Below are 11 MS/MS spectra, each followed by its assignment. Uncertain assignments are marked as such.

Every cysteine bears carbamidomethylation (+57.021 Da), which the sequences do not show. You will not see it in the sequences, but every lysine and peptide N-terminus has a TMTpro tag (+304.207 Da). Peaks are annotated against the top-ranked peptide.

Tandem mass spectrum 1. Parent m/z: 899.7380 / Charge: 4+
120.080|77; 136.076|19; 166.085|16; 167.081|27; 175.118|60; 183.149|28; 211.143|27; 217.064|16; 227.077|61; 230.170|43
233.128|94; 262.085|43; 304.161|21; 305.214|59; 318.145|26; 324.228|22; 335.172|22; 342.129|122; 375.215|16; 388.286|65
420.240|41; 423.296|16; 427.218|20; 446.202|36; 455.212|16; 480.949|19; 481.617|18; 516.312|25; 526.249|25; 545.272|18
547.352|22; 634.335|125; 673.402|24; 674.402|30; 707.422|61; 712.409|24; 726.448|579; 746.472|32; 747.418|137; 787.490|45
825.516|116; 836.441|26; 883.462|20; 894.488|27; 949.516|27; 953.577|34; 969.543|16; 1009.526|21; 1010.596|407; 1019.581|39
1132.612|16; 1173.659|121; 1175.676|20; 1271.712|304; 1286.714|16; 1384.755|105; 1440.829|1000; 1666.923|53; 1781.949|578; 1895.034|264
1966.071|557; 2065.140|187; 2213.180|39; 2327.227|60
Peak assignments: imm. F = 120.080, imm. Y = 136.076, y1 = 175.118, int PI-CO = 183.149, int PI = 211.143, int M[+15.9949]N = 262.085, y2 = 304.161, whole tag = 305.214, int AVM[+15.9949] = 318.145, int PIL = 324.228, int PED = 342.129, b1 = 420.240, int VPIL = 423.296, int PYGQ = 446.202, int PEDI = 455.212, y4 = 516.312, int PEDIA = 526.249, int PYGQV = 545.272, int NK = 547.352, b3 = 634.335, b7-NH3(2+) = 712.409, y6 = 726.448, b4 = 747.418, y7 = 825.516, b5 = 894.488, y8 = 953.577, y9 = 1010.596, y10 = 1173.659, y12 = 1384.755, b7 = 1440.829, b9 = 1666.923, b10 = 1781.949, b11 = 1895.034, b12 = 1966.071, b13 = 2065.140
Best candidate: DVDLFNKPEDIAVM[+15.9949]NPYGQVPILVER
Confidence: 99%
Also possible: none

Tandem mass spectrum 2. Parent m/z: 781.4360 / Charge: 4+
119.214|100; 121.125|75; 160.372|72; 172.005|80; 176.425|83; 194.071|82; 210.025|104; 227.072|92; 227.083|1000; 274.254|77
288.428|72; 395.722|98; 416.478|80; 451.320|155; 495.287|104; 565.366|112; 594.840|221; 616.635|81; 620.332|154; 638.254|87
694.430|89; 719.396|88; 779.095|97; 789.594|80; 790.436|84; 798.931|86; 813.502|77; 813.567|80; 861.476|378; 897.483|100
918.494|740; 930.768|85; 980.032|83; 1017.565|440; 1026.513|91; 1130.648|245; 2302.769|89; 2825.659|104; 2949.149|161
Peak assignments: y1 = 451.320, y2 = 565.366, b4 = 620.332, b5 = 719.396, b6 = 790.436, b7 = 861.476, y5 = 897.483, b8 = 918.494, b9 = 1017.565, y6 = 1026.513, b10 = 1130.648
Best candidate: GNGSVAAGVLGAILGGVAGSALEGQM[+15.9949]NK
Confidence: 90%
Also possible: none

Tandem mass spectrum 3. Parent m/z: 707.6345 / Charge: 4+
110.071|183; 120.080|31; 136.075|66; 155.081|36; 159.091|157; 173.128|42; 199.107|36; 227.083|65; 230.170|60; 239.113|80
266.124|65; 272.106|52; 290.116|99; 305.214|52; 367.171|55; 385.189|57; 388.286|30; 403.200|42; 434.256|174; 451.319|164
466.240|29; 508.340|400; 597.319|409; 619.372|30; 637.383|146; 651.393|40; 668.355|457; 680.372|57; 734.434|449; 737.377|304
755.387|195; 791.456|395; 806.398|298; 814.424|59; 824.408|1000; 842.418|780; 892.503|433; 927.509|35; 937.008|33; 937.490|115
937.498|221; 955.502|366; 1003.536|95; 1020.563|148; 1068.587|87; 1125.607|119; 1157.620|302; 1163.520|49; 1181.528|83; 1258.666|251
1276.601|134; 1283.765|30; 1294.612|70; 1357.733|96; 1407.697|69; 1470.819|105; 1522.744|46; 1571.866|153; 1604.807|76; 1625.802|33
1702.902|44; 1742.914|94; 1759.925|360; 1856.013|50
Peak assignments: imm. H = 110.071, imm. Y = 136.075, int GP = 155.081, int TH = 239.113, int HQ = 266.124, int GMT-H2O = 272.106, int GMT = 290.116, whole tag = 305.214, int THQ = 367.171, int LGMT = 403.200, b1 = 434.256, y1 = 451.319, int VTHQ = 466.240, y2 = 508.340, b2 = 597.319, y3-H2O = 619.372, y3 = 637.383, b3 = 668.355, y4 = 734.434, b4-H2O = 737.377, b4 = 755.387, y5 = 791.456, a5 = 814.424, b5-H2O = 824.408, b5 = 842.418, y6 = 892.503, a6 = 927.509, y15(2+) = 937.008, b6-H2O = 937.498, b6 = 955.502, y7-NH3 = 1003.536, y7 = 1020.563, b7 = 1068.587, b8 = 1125.607, y8 = 1157.620, y9 = 1258.666, y10 = 1357.733, y11 = 1470.819, y12 = 1571.866, y13 = 1702.902, y14-NH3 = 1742.914, y14 = 1759.925
Best candidate: EYASSILGMTLVTHQTGPEGK
Confidence: 99%
Also possible: none

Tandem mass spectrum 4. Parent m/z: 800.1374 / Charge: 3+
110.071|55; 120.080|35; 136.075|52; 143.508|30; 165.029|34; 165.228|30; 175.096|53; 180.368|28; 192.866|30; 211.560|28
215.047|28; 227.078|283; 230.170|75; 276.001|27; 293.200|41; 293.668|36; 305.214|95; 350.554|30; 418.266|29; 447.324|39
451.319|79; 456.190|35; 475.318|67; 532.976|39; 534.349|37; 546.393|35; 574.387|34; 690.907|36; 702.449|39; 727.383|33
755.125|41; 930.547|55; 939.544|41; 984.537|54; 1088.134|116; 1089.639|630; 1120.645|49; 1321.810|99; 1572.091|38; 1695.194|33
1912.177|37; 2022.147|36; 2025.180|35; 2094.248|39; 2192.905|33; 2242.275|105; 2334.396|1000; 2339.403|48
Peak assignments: imm. Y = 136.075, whole tag = 305.214, a2 = 447.324, y1 = 451.319, b2 = 475.318, a3 = 546.393, b3 = 574.387, b4 = 702.449, y5 = 939.544, y8 = 1321.810
Best candidate: GIVQM[+15.9949]LDLLRPVYEK
Confidence: 90%
Also possible: none

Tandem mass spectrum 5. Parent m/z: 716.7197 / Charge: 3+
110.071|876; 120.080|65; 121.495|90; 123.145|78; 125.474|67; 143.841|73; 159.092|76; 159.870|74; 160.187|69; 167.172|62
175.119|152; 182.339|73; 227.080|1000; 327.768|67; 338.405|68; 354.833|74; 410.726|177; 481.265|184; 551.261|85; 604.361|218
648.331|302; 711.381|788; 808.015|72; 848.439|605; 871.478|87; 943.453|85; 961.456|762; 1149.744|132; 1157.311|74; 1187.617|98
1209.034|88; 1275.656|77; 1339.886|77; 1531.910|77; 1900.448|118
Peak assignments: imm. H = 110.071, imm. F = 120.080, y1 = 175.119, b5(2+) = 481.265, y6 = 648.331, b3 = 711.381, b4 = 848.439, y9-H2O = 943.453, y9 = 961.456, y11 = 1187.617
Best candidate: MFQHILIPTDGSELSR
Confidence: 90%
Also possible: none

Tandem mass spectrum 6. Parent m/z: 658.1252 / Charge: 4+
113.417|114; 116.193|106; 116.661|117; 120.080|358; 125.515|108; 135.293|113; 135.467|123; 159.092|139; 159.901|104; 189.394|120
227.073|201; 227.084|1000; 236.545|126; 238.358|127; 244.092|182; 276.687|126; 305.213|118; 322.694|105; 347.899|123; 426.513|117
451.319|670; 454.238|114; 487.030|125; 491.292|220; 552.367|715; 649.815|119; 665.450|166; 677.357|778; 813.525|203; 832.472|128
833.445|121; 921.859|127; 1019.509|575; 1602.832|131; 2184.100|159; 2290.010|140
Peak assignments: imm. F = 120.080, imm. W = 159.092, int GAD = 244.092, y2(2+) = 276.687, whole tag = 305.213, y1 = 451.319, b1 = 491.292, y2 = 552.367, y3 = 665.450, b3 = 677.357, b5 = 833.445, b7 = 1019.509
Best candidate: WGEVGADVVIESTGIFLTK
Confidence: 90%
Also possible: none

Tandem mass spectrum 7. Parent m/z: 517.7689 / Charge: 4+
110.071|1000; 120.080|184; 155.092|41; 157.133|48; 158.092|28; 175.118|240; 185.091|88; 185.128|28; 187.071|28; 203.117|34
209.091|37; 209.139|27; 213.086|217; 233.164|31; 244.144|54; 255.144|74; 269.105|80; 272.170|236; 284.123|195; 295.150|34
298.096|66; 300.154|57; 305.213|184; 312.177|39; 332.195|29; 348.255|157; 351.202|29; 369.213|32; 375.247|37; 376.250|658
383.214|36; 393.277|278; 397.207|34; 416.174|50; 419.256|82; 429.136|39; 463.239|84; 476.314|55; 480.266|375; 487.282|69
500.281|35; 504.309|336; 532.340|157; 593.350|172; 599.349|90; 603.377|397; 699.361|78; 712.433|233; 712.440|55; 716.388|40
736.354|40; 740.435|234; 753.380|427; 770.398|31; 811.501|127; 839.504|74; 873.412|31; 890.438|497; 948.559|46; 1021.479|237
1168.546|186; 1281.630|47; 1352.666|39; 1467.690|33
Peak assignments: imm. H = 110.071, imm. F = 120.080, int AL-CO = 157.133, y1-NH3 = 158.092, y1 = 175.118, int PD-CO = 185.091, int AL = 185.128, int DA = 187.071, int PD = 213.086, int MH = 269.105, int PDA = 284.123, y2-NH3 = 295.150, int HC = 298.096, int DAL = 300.154, whole tag = 305.213, y2 = 312.177, int ALF = 332.195, a1 = 348.255, b1 = 376.250, y3 = 383.214, int PDAL = 397.207, int FMH = 416.174, int MHC = 429.136, y4-NH3 = 463.239, a2 = 476.314, y4 = 480.266, b2-NH3 = 487.282, b2 = 504.309, y5 = 593.350, b4-NH3 = 699.361, b4 = 716.388, y6-NH3 = 736.354, y6 = 753.380, b5-NH3 = 770.398, y7-NH3 = 873.412, y7 = 890.438, y8 = 1021.479, y9 = 1168.546, y10 = 1281.630, y11 = 1352.666, y12 = 1467.690
Best candidate: AQPDALFMHCLPAHR
Confidence: 99%
Also possible: none

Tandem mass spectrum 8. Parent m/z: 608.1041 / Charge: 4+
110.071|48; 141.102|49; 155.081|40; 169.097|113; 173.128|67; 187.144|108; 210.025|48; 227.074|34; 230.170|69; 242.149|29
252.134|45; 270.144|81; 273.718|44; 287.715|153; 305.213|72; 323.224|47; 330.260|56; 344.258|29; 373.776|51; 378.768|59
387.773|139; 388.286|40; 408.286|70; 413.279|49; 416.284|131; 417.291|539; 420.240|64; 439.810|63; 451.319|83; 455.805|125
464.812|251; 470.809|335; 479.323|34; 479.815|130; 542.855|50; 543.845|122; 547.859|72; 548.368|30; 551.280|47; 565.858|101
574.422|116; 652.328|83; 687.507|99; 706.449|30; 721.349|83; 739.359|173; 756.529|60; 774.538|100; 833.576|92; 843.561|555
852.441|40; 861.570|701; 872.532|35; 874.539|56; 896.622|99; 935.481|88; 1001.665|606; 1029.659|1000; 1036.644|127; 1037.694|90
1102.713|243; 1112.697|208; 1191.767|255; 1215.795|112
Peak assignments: whole tag = 305.213, b1 = 420.240, y1 = 451.319, y5(2+) = 547.859, b2 = 551.280, b3 = 652.328, b4-H2O = 721.349, b4 = 739.359, b5 = 852.441, b6-H2O = 935.481, y4 = 1037.694, y6 = 1191.767
Best candidate: DMTSITVGEPGPGKK
Confidence: 90%
Also possible: none

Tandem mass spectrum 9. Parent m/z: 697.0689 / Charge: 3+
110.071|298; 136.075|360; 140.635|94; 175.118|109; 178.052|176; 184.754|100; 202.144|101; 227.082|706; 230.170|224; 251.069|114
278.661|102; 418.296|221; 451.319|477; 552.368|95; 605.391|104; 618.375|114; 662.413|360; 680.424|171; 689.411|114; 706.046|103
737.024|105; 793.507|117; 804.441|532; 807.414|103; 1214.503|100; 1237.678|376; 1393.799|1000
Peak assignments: imm. H = 110.071, imm. Y = 136.075, b1 = 418.296, y1 = 451.319, y3 = 605.391, b3 = 618.375, y4 = 662.413, b4 = 689.411, b5 = 804.441
Best candidate: LAEADPILYHGPGK
Confidence: 99%
Also possible: none

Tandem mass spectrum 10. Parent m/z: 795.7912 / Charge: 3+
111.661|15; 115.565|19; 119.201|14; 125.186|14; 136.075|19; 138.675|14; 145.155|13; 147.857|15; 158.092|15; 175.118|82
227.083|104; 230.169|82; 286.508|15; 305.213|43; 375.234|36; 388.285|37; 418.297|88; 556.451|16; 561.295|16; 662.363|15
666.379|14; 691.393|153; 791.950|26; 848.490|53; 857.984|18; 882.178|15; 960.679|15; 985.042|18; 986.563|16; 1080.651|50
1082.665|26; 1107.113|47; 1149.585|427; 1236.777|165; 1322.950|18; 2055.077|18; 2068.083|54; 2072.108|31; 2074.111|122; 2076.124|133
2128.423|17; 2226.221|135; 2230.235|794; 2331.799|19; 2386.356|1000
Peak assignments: imm. Y = 136.075, y1-NH3 = 158.092, y1 = 175.118, whole tag = 305.213, y3 = 375.234, b1 = 418.297, y5 = 561.295, b4 = 691.393, y10 = 1149.585, b6 = 1236.777
Best candidate: LTGDLKPSYLQGEVTR
Confidence: 90%
Also possible: none

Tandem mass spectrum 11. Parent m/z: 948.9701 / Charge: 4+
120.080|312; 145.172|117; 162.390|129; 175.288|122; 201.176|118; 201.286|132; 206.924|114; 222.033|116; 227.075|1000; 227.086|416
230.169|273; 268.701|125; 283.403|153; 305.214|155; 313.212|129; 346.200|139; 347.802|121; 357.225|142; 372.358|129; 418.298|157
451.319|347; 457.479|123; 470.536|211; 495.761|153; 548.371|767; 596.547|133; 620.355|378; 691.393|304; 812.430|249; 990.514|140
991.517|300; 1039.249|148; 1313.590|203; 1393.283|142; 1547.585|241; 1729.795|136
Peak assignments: imm. F = 120.080, whole tag = 305.214, b1 = 418.298, y1 = 451.319, y2 = 548.371, b3 = 620.355, b4 = 691.393, b7 = 990.514
Best candidate: LSDAQGNVIEESDEPM[+15.9949]VYLHGGYDGTFPK
Confidence: 60%
Also possible: something unlisted - 40%

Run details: The enzyme used for digestion was trypsin. The measurements were made on Orbitrap Exploris 480. Note that fragments of known charge are reported as if singly charged.